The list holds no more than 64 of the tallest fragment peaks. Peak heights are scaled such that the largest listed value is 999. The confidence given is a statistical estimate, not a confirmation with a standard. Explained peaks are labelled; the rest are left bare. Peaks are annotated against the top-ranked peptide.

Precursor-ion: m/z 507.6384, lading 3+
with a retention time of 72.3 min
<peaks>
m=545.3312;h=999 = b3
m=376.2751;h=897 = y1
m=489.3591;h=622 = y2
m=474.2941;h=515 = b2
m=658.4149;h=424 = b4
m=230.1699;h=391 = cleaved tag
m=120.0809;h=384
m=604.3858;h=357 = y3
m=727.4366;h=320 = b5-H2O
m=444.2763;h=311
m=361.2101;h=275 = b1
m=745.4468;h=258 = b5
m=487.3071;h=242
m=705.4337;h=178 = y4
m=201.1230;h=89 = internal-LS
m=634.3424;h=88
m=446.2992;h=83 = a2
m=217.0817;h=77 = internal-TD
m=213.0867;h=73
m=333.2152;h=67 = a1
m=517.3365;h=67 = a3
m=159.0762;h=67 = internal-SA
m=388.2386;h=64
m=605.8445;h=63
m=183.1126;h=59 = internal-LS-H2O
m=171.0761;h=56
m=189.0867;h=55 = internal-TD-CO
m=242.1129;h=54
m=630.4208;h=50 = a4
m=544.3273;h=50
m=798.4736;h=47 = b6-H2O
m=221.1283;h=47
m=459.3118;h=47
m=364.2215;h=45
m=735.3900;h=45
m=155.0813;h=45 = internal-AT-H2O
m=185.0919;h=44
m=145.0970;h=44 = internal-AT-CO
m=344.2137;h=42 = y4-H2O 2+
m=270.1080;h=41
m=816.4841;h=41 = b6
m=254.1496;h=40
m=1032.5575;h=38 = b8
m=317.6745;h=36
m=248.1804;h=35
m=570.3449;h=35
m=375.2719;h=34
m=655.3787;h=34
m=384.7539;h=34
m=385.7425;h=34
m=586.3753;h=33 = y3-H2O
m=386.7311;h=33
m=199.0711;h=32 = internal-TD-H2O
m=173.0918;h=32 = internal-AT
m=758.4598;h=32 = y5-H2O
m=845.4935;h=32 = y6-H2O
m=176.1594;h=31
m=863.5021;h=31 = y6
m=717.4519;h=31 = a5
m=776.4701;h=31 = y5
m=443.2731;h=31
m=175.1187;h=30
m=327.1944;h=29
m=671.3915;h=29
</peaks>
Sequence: [TMT6plex]-MIALSATDLK[TMT6plex] - 99%
Mods: a TMT 6/10/11-plex tag on the N-terminus and a TMT 6/10/11-plex tag on K10
Monoisotopic mass: 1519.9049 Da
Error: -7.6 ppm
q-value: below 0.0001
Protein: Myomesin-1 (MYOM1, A0A9L0SLX0)
Residues: 1467-1476
Species: Equus caballus
Stretches of unproven order: none

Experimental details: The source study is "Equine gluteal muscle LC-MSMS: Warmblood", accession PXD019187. organism=Equus caballus. Sample details: strain: Warmblood; material: gluteus medius muscle; mixed groups: myofibrillar myopathy and control horses in one TMT10 set; extract: RIPA buffer protein extract, tryptic peptides. Proteolysis: trypsin. Spectra were acquired on Q Exactive HF.